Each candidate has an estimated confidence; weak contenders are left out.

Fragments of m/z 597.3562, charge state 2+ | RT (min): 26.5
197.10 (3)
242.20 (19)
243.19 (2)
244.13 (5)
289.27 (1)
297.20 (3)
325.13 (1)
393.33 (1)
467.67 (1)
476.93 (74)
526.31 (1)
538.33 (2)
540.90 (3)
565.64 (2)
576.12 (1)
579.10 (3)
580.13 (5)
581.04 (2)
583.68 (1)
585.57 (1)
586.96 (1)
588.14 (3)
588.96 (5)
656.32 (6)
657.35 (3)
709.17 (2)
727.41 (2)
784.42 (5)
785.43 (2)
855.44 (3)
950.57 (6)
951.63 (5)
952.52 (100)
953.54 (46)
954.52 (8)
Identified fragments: 244.13 (y2); 656.32 (y6); 784.42 (y8); 855.44 (y9); 952.52 (y10); 476.93 (y10++); 540.90 (y11++); 242.20 (b2); 538.33 (b6); 950.57 (b10); 657.35 (y6 M+1); 785.43 (y8 M+1); 953.54 (y10 M+1)
Candidate: LKPAGAPSVEPK [almost certain]
Calculated monoisotopic mass: 1192.6816 Da; Precursor error: +13.6 ppm; Matched intensity: 83%; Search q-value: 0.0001; Measured neutral mass: 1192.698 Da; Stretches of unproven order: G5-A6, P7-E10, P11-K12

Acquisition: Experimental condition: organism: Azotobacter chroococcum; strain: NCIMB 8003; material: cells. Cleaved with trypsin. These are CID spectra acquired on Orbitrap Fusion. MS2 resolution: low (0.5 m/z tolerance).